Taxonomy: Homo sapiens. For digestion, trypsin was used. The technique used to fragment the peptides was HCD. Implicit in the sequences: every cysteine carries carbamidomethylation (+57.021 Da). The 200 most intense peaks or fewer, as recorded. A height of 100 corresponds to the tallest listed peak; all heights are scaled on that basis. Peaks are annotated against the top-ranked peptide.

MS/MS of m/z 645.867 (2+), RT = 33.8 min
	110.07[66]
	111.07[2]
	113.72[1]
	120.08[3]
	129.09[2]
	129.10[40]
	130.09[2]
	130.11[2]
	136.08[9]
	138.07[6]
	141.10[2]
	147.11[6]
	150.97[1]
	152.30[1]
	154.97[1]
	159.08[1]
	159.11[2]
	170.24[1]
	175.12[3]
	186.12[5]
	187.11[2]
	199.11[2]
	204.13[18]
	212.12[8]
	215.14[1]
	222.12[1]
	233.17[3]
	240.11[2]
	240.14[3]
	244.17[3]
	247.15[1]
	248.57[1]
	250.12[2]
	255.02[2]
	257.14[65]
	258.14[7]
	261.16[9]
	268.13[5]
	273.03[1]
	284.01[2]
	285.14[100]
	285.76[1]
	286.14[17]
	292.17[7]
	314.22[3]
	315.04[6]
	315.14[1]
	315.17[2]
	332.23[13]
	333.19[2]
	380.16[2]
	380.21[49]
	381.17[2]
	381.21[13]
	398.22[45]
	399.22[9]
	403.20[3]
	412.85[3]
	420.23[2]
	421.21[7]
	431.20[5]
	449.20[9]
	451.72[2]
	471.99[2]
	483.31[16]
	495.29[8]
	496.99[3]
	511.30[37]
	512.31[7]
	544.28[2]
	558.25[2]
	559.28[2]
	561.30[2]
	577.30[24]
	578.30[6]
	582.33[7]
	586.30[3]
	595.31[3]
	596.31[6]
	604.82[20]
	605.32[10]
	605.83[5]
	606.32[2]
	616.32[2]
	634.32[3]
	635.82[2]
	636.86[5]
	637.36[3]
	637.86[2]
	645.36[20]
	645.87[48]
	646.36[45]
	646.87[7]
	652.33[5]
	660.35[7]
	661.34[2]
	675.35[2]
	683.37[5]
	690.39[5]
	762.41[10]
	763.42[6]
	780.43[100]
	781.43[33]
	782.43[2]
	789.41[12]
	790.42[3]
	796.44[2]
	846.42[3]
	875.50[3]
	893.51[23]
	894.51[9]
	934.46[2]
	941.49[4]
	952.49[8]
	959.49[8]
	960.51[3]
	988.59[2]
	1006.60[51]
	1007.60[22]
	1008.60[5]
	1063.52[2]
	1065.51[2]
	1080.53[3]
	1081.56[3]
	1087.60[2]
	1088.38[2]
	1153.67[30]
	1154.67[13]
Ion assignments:
110.07  immonium H
111.07  immonium H isotope
120.08  immonium F
129.10  y1-H2O
130.09  y1-NH3
130.11  y1-H2O isotope
136.08  immonium Y
147.11  y1
186.12  y2-H2O
187.11  y2-NH3
199.11  PT internal
204.13  y2
233.17  FL-CO internal
257.14  a2
258.14  a2 isotope
261.16  FL internal
268.13  PTS-H2O internal
285.14  b2
286.14  PTS internal
292.17  YK internal
314.22  y3-H2O
332.23  y3
380.21  b3-H2O
381.21  b3-H2O isotope
398.22  b3
399.22  IPTS internal
449.20  PTSY internal
483.31  a4
495.29  y4
511.30  b4
512.31  b4 isotope
577.30  PTSYK internal
578.30  PTSYK internal isotope
582.33  y5
634.32  PTSYKG internal
636.86  prec-H2O++
637.36  prec-H2O++ isotope
645.87  prec++
683.37  y6
762.41  y7-H2O
763.42  y7-H2O isotope
780.43  y7
781.43  y7 isotope
782.43  y7 2nd isotope
796.44  b7
875.50  y8-H2O
893.51  y8
894.51  y8 isotope
941.49  b8-H2O
959.49  b8
988.59  y9-H2O
1006.60  y9
1007.60  y9 isotope
1008.60  y9 2nd isotope
1087.60  b9
1153.67  y10
1154.67  y10 isotope
Candidates:
* HFLIPTSYKGK, 99%
PTMs: none
Molecular formula: C62H95N15O15
Calculated mass: 1289.7132 Da
Matched intensity: 78%
Source protein: Protein THEMIS (THEMIS, Q8N1K5)